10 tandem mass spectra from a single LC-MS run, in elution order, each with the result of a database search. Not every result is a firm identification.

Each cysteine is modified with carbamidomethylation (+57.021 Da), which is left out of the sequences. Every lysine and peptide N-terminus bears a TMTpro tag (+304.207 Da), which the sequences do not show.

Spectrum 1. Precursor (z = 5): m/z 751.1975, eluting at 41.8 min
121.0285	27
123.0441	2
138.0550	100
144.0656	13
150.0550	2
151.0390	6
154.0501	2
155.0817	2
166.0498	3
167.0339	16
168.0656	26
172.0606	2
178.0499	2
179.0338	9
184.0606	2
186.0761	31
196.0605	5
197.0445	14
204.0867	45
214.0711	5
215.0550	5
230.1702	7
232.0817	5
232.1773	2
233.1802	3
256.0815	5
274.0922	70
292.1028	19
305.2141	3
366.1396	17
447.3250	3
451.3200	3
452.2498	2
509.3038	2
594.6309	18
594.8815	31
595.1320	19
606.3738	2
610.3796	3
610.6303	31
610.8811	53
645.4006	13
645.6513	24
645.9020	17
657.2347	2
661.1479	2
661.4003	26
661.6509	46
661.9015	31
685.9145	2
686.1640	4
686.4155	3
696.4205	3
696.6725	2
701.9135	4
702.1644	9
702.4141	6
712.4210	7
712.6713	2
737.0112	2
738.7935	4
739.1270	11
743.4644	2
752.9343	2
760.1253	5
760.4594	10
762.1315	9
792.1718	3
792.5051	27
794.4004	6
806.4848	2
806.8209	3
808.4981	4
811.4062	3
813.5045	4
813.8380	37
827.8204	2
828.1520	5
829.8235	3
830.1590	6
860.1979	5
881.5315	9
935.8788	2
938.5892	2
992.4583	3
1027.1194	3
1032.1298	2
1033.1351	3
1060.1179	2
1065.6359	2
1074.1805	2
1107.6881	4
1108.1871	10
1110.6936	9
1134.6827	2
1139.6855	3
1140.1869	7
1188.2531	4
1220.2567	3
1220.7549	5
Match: no confident match

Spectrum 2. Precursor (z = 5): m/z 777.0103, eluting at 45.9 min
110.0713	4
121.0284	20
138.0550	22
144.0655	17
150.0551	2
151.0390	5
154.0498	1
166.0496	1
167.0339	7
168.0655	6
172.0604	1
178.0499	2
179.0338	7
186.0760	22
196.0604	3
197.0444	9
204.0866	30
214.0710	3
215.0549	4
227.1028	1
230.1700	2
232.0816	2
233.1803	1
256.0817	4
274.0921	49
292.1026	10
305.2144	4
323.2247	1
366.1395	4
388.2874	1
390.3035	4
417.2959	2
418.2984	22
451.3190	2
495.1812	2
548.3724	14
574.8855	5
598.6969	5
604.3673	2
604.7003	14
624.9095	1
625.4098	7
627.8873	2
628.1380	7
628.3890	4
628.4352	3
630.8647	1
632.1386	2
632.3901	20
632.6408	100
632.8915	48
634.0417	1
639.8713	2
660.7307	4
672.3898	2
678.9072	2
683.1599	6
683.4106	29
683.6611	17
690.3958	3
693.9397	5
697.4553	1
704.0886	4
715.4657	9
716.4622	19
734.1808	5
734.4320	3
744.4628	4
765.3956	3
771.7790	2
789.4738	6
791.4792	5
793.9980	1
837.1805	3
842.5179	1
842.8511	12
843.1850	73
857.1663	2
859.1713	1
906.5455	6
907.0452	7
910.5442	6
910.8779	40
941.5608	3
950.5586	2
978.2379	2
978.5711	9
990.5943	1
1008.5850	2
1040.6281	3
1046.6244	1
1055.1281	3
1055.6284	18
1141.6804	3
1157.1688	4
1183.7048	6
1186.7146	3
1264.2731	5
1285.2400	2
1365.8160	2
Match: IPLSPEVTHTKPAPK and O-linked sugar of composition HexNAc3Hex1NeuAc2 (+1353.482 Da), position not fixed by the fragments - 0.90
Fragment assignments:
451.3190	y1
548.3724	y2
716.4622	y4
574.8855	y5^2
625.4098	y6^2
693.9397	y7^2
744.4628	y8^2
793.9980	y9^2
907.0452	y11^2
950.5586	y12^2
634.0417	y12^3
1055.6284	y14^2
704.0886	y14^3
418.2984	b1
628.4352	b3
715.4657	b4
941.5608	b6
1040.6281	b7
1141.6804	b8
639.8713	b9^2
690.3958	b10^2
906.5455	b11^2
604.7003	b11^3
990.5943	b13^2
660.7307	b13^3
1046.6244	y14-H2O^2
697.4553	b4-H2O
630.8647	b9-H2O^2
390.3035	a1
138.0550	ox HexNAc fragment
144.0655	ox HexNAc fragment
168.0655	ox HexNAc-2H2O
186.0760	ox HexNAc-H2O
204.0866	ox HexNAc
274.0921	ox NeuAc-H2O
292.1026	ox NeuAc
366.1395	ox HexHexNAc
632.6408	Y0^4
683.4106	Y1^4
843.1850	Y0^3
910.8779	Y1^3
1264.2731	Y0^2
1365.8160	Y1^2
227.1028	int. PE
110.0713	immonium H
305.2144	intact tag
632.8915	Y0^4 iso1
683.6611	Y1^4 iso1

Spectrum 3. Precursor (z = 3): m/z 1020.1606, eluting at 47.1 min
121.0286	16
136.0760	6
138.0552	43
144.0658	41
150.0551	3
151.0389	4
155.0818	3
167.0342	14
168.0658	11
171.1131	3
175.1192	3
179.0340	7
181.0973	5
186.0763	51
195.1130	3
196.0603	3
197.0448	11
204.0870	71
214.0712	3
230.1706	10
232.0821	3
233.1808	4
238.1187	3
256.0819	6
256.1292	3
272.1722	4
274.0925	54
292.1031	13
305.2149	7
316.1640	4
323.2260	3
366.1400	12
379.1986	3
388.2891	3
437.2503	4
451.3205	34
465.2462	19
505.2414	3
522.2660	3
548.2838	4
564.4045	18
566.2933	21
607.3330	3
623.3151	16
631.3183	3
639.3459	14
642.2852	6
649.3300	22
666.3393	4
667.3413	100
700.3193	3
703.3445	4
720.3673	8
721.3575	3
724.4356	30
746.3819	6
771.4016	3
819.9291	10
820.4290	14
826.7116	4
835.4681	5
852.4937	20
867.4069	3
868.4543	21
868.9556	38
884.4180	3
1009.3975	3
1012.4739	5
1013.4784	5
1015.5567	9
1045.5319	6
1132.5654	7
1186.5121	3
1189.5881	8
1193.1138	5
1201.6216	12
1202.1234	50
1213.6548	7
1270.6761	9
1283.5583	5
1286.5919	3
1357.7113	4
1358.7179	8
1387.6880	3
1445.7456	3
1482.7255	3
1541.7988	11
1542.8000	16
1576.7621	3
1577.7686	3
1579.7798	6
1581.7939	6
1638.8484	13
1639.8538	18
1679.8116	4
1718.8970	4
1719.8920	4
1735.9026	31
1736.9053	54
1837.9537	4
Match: CTTPPPSSGPTYQCLK with O-linked sugar of composition HexNAc1Hex1NeuAc1 (+656.228 Da) (unlocalised) - 0.90
Fragment assignments:
451.3205	y1
564.4045	y2
724.4356	y3
852.4937	y4
1015.5567	y5
1213.6548	y7
607.3330	y7^2
1270.6761	y8
1357.7113	y9
1541.7988	y11
771.4016	y11^2
1638.8484	y12
819.9291	y12^2
1735.9026	y13
868.4543	y13^2
465.2462	b1
566.2933	b2
667.3413	b3
1045.5319	b7
1132.5654	b8
1189.5881	b9
1387.6880	b11
835.4681	y4-NH3
548.2838	b2-H2O
649.3300	b3-H2O
746.3819	b4-H2O
437.2503	a1
639.3459	a3
138.0552	ox HexNAc fragment
144.0658	ox HexNAc fragment
168.0658	ox HexNAc-2H2O
186.0763	ox HexNAc-H2O
204.0870	ox HexNAc
274.0925	ox NeuAc-H2O
292.1031	ox NeuAc
366.1400	ox HexHexNAc
1201.6216	Y0^2
155.0818	int. GP
195.1130	int. PP
238.1187	int. GPT-H2O
256.1292	int. GPT
379.1986	int. PPPS
136.0760	immonium Y
305.2149	intact tag
820.4290	y12^2 iso1
868.9556	y13^2 iso1
1542.8000	y11 iso1
1639.8538	y12 iso1
1736.9053	y13 iso1

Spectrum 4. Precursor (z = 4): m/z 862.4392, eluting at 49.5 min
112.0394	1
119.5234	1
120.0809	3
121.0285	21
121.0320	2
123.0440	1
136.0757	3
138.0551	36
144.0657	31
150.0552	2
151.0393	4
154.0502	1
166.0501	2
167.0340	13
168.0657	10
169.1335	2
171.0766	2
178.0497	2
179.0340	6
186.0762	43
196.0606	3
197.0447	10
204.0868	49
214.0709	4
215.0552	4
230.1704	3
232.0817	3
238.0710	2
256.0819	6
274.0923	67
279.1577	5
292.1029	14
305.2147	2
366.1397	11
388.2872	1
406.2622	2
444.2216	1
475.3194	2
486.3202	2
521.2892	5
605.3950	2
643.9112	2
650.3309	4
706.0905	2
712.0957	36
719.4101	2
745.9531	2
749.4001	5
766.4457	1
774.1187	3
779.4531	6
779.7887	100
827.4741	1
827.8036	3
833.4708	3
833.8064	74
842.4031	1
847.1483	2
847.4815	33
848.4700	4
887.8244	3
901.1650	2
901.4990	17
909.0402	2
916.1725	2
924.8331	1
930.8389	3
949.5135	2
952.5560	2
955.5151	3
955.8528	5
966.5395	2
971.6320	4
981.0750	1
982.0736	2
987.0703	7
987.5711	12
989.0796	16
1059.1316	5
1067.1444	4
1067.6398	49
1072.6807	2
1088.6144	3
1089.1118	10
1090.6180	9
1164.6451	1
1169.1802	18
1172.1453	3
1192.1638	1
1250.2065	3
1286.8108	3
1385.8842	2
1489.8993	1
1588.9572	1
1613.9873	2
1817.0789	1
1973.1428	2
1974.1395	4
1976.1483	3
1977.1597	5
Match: TDEVVTLTPRIGPK, carrying O-linked sugar of composition HexNAc2Hex2NeuAc2 (+1312.455 Da) at an undetermined site - 0.90
Fragment assignments:
605.3950	y3
971.6320	y6
486.3202	y6^2
1072.6807	y7
1286.8108	y9
643.9112	y9^2
1385.8842	y10
1613.9873	y12
406.2622	b1
521.2892	b2
650.3309	b3
749.4001	b4
848.4700	b5
949.5135	b6
833.4708	b13-H2O^2
138.0551	ox HexNAc fragment
144.0657	ox HexNAc fragment
168.0657	ox HexNAc-2H2O
186.0762	ox HexNAc-H2O
204.0868	ox HexNAc
274.0923	ox NeuAc-H2O
292.1029	ox NeuAc
366.1397	ox HexHexNAc
712.0957	Y0^3
779.7887	Y1^3
1067.6398	Y0^2
1169.1802	Y1^2
305.2147	intact tag

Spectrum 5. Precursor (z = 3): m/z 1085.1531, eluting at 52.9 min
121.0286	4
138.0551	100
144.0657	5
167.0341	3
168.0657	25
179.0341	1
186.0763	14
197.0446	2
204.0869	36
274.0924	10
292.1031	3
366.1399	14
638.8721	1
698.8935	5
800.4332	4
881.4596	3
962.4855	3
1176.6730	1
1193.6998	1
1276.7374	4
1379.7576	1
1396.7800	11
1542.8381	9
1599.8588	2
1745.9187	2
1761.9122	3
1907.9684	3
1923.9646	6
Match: not identified

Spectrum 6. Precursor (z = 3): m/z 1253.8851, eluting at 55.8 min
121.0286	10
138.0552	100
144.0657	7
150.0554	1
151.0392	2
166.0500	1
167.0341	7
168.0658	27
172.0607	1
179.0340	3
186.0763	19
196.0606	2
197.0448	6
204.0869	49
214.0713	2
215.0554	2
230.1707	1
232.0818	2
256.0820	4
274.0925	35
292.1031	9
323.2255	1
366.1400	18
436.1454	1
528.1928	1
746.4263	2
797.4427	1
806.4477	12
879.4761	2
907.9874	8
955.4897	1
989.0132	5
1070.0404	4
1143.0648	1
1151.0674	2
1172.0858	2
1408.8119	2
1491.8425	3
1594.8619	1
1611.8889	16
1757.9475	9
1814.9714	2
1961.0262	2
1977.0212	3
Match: none found

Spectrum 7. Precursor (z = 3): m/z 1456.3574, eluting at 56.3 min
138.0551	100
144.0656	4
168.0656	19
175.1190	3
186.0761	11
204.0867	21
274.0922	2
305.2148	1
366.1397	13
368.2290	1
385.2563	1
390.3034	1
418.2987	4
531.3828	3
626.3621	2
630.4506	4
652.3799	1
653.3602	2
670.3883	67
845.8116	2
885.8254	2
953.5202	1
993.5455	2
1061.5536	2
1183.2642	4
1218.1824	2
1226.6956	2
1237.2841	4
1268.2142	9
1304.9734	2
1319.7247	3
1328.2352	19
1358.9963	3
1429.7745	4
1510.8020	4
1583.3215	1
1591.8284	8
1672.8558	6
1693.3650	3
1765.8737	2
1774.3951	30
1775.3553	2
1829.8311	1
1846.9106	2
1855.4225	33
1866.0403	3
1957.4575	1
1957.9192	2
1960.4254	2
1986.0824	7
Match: IIVPLNNRENISDPTSPLR carrying about 1915 Da of N-glycan of unsettled composition - 0.90
Fragment assignments:
175.1190	y1
385.2563	y3
670.3883	y6
418.2987	b1
531.3828	b2
630.4506	b3
368.2290	y3-NH3
652.3799	y6-H2O
653.3602	y6-NH3
390.3034	a1
138.0551	ox HexNAc fragment
144.0656	ox HexNAc fragment
168.0656	ox HexNAc-2H2O
186.0761	ox HexNAc-H2O
204.0867	ox HexNAc
366.1397	ox HexHexNAc
885.8254	Y1^3
953.5202	Y2^3
1061.5536	Y4^3
1226.6956	Y0^2
1328.2352	Y1^2
1429.7745	Y2^2
1510.8020	Y3^2
1591.8284	Y4^2
1672.8558	Y5^2
305.2148	intact tag

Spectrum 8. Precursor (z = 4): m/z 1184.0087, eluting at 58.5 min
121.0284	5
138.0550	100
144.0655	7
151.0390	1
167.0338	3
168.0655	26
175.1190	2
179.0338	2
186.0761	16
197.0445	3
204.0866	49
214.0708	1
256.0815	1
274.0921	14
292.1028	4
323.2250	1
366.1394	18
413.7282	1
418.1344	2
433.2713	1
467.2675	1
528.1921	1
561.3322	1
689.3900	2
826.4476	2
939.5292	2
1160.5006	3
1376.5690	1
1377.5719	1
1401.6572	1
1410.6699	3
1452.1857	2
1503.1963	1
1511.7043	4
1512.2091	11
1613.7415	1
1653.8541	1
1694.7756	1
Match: no reliable match

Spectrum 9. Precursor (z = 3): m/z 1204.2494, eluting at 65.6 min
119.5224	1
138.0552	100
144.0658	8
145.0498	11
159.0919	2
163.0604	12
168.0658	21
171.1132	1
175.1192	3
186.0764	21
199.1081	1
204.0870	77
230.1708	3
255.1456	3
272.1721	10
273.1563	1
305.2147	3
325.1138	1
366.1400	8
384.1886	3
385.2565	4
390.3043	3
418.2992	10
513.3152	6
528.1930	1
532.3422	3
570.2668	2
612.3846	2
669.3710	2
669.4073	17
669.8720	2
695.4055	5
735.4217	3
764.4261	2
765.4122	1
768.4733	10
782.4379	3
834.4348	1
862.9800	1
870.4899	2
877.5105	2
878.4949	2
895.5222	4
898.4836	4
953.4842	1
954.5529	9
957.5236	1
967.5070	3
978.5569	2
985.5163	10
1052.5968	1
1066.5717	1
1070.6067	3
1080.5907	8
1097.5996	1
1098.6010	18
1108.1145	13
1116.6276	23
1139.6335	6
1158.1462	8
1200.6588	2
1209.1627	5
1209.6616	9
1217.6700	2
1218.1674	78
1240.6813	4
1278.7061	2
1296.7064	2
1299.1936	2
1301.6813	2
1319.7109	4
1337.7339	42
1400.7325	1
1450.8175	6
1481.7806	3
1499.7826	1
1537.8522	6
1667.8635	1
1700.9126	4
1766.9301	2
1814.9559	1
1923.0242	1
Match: LN(HexNAc2Hex6)YSLPTGQWVGVQLPR - 0.90
Elemental formula: C149[13C]7H249N27[15N]2O67; Species: Homo sapiens
Fragment assignments:
175.1192	y1
272.1721	y2
385.2565	y3
513.3152	y4
612.3846	y5
669.4073	y6
768.4733	y7
954.5529	y8
1139.6335	y10
1240.6813	y11
1337.7339	y12
669.3710	y12^2
1450.8175	y13
1537.8522	y14
1700.9126	y15
1814.9559	y16
418.2992	b1
532.3422	b2
695.4055	b3
782.4379	b4
895.5222	b5
1278.7061	b9
255.1456	y2-NH3
764.4261	b4-H2O
765.4122	b4-NH3
877.5105	b5-H2O
878.4949	b5-NH3
390.3043	a1
138.0552	ox HexNAc fragment
144.0658	ox HexNAc fragment
168.0658	ox HexNAc-2H2O
186.0764	ox HexNAc-H2O
204.0870	ox HexNAc
366.1400	ox HexHexNAc
528.1930	ox Hex2HexNAc
1116.6276	Y0^2
1218.1674	Y1^2
1400.7325	Y3^2
171.1132	int. PT-CO
199.1081	int. PT
384.1886	int. PTGQ
570.2668	int. PTGQW
159.0919	immonium W
305.2147	intact tag
669.8720	y12^2 iso1

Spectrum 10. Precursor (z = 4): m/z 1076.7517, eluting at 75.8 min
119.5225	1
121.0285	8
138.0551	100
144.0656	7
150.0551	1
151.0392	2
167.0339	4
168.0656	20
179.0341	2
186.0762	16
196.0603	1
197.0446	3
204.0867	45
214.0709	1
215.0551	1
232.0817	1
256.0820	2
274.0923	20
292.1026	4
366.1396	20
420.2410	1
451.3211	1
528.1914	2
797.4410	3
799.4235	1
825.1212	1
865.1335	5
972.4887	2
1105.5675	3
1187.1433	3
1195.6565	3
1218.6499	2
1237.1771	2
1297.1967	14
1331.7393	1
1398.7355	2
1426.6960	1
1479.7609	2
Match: not identified

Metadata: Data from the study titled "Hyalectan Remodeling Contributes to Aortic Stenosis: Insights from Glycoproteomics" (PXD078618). The sample was prepared from Homo sapiens. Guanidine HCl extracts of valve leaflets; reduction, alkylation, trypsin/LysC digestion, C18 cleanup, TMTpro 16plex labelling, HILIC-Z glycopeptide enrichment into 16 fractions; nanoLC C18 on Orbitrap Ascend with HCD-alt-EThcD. The protease here was trypsin. Which instrument and fragmentation? Orbitrap Ascend and HCD.